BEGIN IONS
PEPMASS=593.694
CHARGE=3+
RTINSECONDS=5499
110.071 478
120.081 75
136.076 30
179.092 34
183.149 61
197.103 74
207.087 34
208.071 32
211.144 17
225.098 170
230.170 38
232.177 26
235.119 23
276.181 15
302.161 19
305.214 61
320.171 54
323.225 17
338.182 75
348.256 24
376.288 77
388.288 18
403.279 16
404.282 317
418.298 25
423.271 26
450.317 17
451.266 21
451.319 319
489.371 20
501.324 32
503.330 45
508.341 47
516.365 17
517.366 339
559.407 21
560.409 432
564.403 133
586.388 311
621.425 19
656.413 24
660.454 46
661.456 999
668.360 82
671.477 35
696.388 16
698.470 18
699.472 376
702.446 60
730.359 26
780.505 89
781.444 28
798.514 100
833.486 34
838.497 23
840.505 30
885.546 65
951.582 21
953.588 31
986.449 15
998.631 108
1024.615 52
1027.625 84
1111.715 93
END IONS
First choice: (+304.21)-VIC(+47.98)ILSHPIK(+304.21) (fairly high)
Modified residues: a TMTpro tag on the N-terminus, trioxidation on C3 and a TMTpro tag on K10 | Molecular formula: C68[13C]14H141N15[15N]4O21S | Share of listed intensity explained: 63% | From protein: Rab GDP dissociation inhibitor beta (Gdi2, P50399) | Location: 300-309 | Protein's organism: Rattus norvegicus | Precursor neutral mass: 1778.060 Da
Peak assignments:
mz,ion
661.456,y3
110.071,imm. H
517.366,b2
451.319,y1
404.282,b1
225.098,int SH
564.403,y2
998.631,y6
798.514,y4
1111.715,y7
780.505,y4-H2O
668.360,b3
376.288,a1
338.182,int LSH
197.103,int SH-CO
885.546,y5
305.214,intact tag
183.149,int PI-CO
320.171,int LSH-H2O
207.087,int SH-H2O
781.444,b4
235.119,int HP
451.266,int ILSH
489.371,a2
211.144,int PI

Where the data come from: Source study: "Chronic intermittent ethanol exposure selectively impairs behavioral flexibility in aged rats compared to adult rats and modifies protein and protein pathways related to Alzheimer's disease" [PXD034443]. The sample derives from Rattus norvegicus. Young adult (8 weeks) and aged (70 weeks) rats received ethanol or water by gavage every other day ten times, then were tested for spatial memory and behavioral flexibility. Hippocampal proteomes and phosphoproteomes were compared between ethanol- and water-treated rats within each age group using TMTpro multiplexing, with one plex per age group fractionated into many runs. Cleavage enzyme: trypsin. The measurements were made on Q Exactive HF.